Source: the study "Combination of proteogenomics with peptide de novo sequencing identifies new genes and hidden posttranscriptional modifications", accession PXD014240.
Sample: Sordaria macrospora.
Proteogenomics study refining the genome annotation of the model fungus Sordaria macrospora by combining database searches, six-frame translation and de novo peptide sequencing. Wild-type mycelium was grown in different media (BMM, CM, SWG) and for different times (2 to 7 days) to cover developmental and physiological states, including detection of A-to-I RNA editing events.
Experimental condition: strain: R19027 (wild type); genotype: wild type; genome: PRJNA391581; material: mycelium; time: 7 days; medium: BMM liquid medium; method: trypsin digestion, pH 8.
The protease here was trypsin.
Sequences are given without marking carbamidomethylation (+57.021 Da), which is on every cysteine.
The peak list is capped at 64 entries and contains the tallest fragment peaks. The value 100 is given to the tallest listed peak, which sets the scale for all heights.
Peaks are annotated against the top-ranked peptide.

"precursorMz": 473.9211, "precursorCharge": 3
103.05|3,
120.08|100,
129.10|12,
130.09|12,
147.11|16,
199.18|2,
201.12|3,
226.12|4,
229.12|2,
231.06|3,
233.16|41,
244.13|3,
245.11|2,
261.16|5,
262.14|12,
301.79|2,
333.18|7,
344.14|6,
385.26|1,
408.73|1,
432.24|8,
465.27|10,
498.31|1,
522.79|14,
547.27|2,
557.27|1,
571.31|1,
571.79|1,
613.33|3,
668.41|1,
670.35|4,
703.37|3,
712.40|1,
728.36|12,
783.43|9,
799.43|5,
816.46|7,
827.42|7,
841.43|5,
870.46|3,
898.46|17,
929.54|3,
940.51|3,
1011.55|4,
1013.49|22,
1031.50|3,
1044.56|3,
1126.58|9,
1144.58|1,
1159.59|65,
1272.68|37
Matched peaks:
imm F 120.08
y1-H2O 129.10
y1-NH3 130.09
y1 147.11
int. LD-CO 201.12
int. LD 229.12
int. DD 231.06
a2 233.16
y2-H2O 244.13
y2-NH3 245.11
b2 261.16
y2 262.14
y3 333.18
int. LDD 344.14
y7^2 408.73
y4 432.24
y8^2 465.27
y9^2 522.79
y5 547.27
y10-NH3^2 571.79
y6 703.37
y7-NH3 799.43
y7 816.46
y8 929.54
y9 1044.56
y10 1159.59
y11 1272.68
Candidate: FLDDILRDVADK, probability 0.99
Calculated mass: 1418.7405 Da
Precursor mass error: +0.7 ppm
Matched intensity: 76%
Backbone bonds with an ion: 11 of 11
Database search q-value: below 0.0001
From protein: arginine--tRNA ligase (SMACR_08028, A0A8S8ZRE2)
Residues: 538-549
Organism: Sordaria macrospora